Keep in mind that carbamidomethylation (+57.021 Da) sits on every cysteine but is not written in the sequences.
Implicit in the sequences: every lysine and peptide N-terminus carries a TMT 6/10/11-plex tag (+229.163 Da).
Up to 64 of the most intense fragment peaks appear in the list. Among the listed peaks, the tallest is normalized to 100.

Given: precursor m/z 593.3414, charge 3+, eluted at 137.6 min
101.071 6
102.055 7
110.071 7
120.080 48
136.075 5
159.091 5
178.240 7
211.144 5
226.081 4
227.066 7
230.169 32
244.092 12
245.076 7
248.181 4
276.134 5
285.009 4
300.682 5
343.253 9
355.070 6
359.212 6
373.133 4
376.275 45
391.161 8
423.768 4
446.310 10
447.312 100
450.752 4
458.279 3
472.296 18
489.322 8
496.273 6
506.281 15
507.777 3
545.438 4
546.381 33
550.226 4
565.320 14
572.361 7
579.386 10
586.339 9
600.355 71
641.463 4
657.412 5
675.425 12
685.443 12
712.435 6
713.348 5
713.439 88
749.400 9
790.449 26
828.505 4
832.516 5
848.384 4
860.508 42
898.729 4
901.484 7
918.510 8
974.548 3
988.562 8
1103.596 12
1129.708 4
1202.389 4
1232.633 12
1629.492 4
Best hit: LEQLFQDEVAK
Certainty: confident, 99%
Mods: only the fixed ones | Formula: C75[13C]8H134N16[15N]2O24 | Calculated mass: 1777.0027 Da | Precursor mass error: -0.2 ppm | Explained intensity: 77% | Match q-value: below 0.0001 | Source protein: Plectin (PYGM, A0ABI7VTX6) | Residues whose order the peaks leave open: none
Annotated peaks:
447.312 y2
713.439 b4
600.355 b3
120.080 Imm-F
376.275 y1
860.508 b5
546.381 y3
230.169 cleaved tag
790.449 y5
472.296 b2
685.443 a4
1103.596 b7
675.425 y4
244.092 QD internal
1232.633 b8
343.253 b1
918.510 y6
391.161 FQD internal
988.562 b6
901.484 y6-NH3
572.361 a3
245.076 DE internal
102.055 Imm-E
227.066 DE-H2O internal
101.071 Imm-Q
276.134 FQ internal
832.516 a5
657.412 y4-H2O
373.133 QDE internal
450.752 y6-H2O^2

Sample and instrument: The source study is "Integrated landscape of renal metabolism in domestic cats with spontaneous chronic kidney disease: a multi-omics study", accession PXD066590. Origin (species): Felis catus. Recorded for this sample: material: kidney medulla. Protease for the digest: trypsin. The data come from Orbitrap Fusion Lumos.